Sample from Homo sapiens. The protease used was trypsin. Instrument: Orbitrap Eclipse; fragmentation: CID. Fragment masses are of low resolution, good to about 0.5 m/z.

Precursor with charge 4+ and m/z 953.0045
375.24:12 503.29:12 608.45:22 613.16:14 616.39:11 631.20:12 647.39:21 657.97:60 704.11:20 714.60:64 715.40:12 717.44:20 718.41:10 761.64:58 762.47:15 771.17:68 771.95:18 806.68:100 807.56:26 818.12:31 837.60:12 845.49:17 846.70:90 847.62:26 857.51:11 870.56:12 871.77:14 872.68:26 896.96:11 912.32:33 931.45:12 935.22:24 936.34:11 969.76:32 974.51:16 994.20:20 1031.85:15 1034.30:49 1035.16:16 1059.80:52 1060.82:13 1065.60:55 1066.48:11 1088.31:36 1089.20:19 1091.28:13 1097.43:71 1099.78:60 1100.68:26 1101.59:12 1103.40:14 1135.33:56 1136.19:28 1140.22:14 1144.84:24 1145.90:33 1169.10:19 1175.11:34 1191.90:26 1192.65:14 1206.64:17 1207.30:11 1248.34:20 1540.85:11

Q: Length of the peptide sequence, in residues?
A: 28 residues long.

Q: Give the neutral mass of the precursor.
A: 3807.989 Da, which is the difference m/z − 1.00728 multiplied by 4.

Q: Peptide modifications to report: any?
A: Yes, it has a TMTpro tag on the N-terminus and a TMTpro tag on K20.

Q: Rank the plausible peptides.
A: [TMTpro]-QVDPLNEDVLLAMEDMGLDK[TMTpro]EQTLQSLR
Estimated probability: 0.99

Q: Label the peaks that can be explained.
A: 375.24 [y3+], 503.29 [y4+], 616.39 [y5+], 717.44 [y6+], 845.49 [y7+], 974.51 [y8+], 704.11 [y9++], 761.64 [y10++], 818.12 [y11++], 846.70 [y12++], 912.32 [y13++], 969.76 [y14++], 1034.30 [y15++], 1099.78 [y16++], 1135.33 [y17++], 1191.90 [y18++], 1248.34 [y19++], 647.39 [b3+], 857.51 [b5+], 657.97 [b9++], 714.60 [b10++], 1540.85 [b11+], 771.17 [b11++], 806.68 [b12++], 994.20 [b15++], 1059.80 [b16++], 1088.31 [b17++], 1144.84 [b18++], 718.41 [y6+ isotope]